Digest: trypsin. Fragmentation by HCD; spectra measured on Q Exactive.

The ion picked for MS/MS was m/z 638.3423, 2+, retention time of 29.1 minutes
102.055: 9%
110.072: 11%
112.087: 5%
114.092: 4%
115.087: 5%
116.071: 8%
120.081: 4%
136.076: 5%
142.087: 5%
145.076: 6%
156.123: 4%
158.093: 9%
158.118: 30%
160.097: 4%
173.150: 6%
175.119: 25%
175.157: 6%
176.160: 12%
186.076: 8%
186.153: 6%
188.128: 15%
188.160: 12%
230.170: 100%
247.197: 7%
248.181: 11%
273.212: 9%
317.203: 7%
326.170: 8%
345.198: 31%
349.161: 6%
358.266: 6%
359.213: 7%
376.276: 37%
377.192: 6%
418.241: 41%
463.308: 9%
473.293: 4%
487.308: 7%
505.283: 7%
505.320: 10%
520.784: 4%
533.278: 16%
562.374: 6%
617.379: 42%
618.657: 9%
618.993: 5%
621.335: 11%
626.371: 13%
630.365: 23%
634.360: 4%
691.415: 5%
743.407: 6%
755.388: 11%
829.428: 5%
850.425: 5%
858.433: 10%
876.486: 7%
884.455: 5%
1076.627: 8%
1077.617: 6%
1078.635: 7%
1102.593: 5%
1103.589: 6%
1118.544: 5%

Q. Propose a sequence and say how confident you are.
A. [+229.1629]-SSEPLDVGSR [very high]

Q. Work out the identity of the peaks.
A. {"y1": 175.119, "y4": 418.241, "b1": 317.203, "b3": 533.278, "b5": 743.407, "b6": 858.433, "y1-NH3": 158.093, "a3": 505.283, "Imm-E": 102.055, "Imm-R-NH3": 112.087, "intact tag": 230.170}

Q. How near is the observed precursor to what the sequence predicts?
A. Compared with the calculated m/z (638.3407), the error amounts to +2.4 ppm.

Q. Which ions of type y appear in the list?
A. y1 and y4.

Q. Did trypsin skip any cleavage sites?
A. Missed sites: 0.